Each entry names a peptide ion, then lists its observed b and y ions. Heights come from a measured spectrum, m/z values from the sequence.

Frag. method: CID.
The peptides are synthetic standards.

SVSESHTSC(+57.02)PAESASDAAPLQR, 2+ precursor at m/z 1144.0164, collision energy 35
* 513.314: 60% [y4]
* 584.352: 20% [y5]
* 627.273: 7% [b6]
* 655.389: 79% [y6]
* 656.828: 28% [y13^2]
* 680.278: 2% [b13^2]
* 728.321: 20% [b7]
* 770.416: 10% [y7]
* 780.360: 2% [y15^2]
* 815.353: 10% [b8]
* 816.826: 4% [b16^2]
* 852.344: 1% [b17^2]
* 857.448: 22% [y8]
* 899.413: 16% [y17^2]
* 928.485: 15% [y9]
* 942.929: 15% [y18^2]
* 975.384: 38% [b9]
* 1007.450: 4% [y19^2]
* 1015.517: 45% [y10]
* 1050.966: 22% [y20^2]
* 1072.436: 2% [b10]
* 1100.500: 6% [y21^2]
* 1215.596: 5% [y12]
* 1272.516: 29% [b12]
* 1312.649: 100% [y13]
* 1359.548: 4% [b13]
* 1430.585: 7% [b14]
* 1472.680: 25% [y14]
* 1517.617: 6% [b15]
* 1559.712: 46% [y15]
* 1632.644: 35% [b16]
* 1660.760: 29% [y16]
* 1703.681: 9% [b17]
* 1774.719: 36% [b18]

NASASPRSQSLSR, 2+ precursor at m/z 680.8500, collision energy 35
* 262.151: 10% [y2]
* 273.119: 10% [b3]
* 344.156: 7% [b4]
* 375.235: 7% [y3]
* 386.191: 5% [b8^2]
* 431.188: 17% [b5]
* 462.267: 31% [y4]
* 465.759: 50% [y8^2]
* 509.275: 33% [y9^2]
* 544.794: 36% [y10^2]
* 588.310: 52% [y11^2]
* 590.326: 29% [y5]
* 593.794: 7% [b12^2]
* 623.829: 36% [y12^2]
* 677.358: 12% [y6]
* 684.342: 5% [b7]
* 771.374: 12% [b8]
* 899.433: 26% [b9]
* 930.512: 12% [y8]
* 986.465: 17% [b10]
* 1017.544: 5% [y9]
* 1088.581: 5% [y10]
* 1099.549: 40% [b11]
* 1175.613: 2% [y11]
* 1186.581: 100% [b12]

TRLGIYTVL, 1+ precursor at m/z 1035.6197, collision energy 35
* 332.218: 2% [y3]
* 371.240: 5% [b3]
* 428.262: 3% [b4]
* 495.281: 2% [y4]
* 541.346: 9% [b5]
* 608.365: 2% [y5]
* 704.409: 15% [b6]
* 778.471: 2% [y7]
* 805.457: 25% [b7]
* 904.525: 100% [b8]
* 934.572: 16% [y8]

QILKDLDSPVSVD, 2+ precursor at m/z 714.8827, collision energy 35
* 233.113: 5% [y2]
* 242.150: 5% [b2]
* 320.145: 12% [y3]
* 355.234: 18% [b3]
* 356.224: 5% [b6^2]
* 413.737: 2% [b7^2]
* 419.214: 5% [y4]
* 457.253: 5% [b8^2]
* 483.329: 15% [b4]
* 505.779: 5% [b9^2]
* 516.266: 73% [y5]
* 537.769: 8% [y10^2]
* 555.314: 27% [b10^2]
* 594.311: 5% [y11^2]
* 598.356: 48% [b5]
* 603.298: 45% [y6]
* 648.364: 100% [b12^2]
* 650.853: 15% [y12^2]
* 826.467: 27% [b7]
* 831.409: 8% [y8]
* 913.499: 48% [b8]
* 946.436: 12% [y9]
* 1010.552: 2% [b9]
* 1074.531: 15% [y10]
* 1109.620: 48% [b10]
* 1187.615: 18% [y11]
* 1196.652: 18% [b11]

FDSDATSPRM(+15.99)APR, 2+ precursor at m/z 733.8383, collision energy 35
* 272.172: 1% [y2]
* 343.209: 2% [y3]
* 415.719: 2% [y7^2]
* 490.244: 2% [y4]
* 501.761: 51% [y9^2]
* 559.275: 1% [y10^2]
* 562.737: 1% [b10^2]
* 602.791: 100% [y11^2]
* 660.304: 2% [y12^2]
* 724.278: 39% [b7]
* 977.432: 1% [b9]
* 1124.468: 2% [b10]
* 1195.505: 2% [b11]